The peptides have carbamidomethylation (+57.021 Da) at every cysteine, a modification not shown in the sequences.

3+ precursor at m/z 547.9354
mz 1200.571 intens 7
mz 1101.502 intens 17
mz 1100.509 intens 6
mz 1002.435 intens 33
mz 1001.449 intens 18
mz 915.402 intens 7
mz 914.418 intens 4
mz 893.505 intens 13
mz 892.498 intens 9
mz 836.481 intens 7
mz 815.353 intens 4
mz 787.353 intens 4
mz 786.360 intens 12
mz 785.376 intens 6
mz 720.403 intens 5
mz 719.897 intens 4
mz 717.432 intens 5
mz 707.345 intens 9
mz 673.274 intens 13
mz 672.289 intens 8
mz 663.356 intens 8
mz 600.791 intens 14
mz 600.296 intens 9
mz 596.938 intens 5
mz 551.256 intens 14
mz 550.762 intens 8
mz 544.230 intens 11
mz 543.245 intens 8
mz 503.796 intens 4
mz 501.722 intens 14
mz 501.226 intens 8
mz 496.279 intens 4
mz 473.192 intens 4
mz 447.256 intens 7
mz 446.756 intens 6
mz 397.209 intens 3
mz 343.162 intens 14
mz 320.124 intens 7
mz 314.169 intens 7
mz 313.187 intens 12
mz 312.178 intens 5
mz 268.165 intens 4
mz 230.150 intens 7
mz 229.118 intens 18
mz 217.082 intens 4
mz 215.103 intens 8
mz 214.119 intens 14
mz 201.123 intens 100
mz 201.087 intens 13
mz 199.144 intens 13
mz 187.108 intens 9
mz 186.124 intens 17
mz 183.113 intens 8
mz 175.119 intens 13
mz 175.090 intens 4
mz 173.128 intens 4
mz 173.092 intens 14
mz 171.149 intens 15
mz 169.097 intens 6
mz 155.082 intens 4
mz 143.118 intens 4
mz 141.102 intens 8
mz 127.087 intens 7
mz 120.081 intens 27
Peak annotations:
175.119,y1
201.123,a2
229.118,b2
312.178,y2
314.169,internal N(deam)VV
501.226,y8^2+
543.245,y4
550.762,y9^2+
600.296,y10^2+
672.289,y5
707.345,y12^2+
785.376,y6
914.418,y7
1001.449,y8
1100.509,y9
Peptide: DLN(deam)VVVSELEACHR
Confidence: 0.65
Observed mass: 1640.784 Da

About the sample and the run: Sample conditions: organism: Synechococcus; treatment: cyanophage infection. Digest: trypsin. Mass spectrometer: Q Exactive. Fragmentation method: HCD.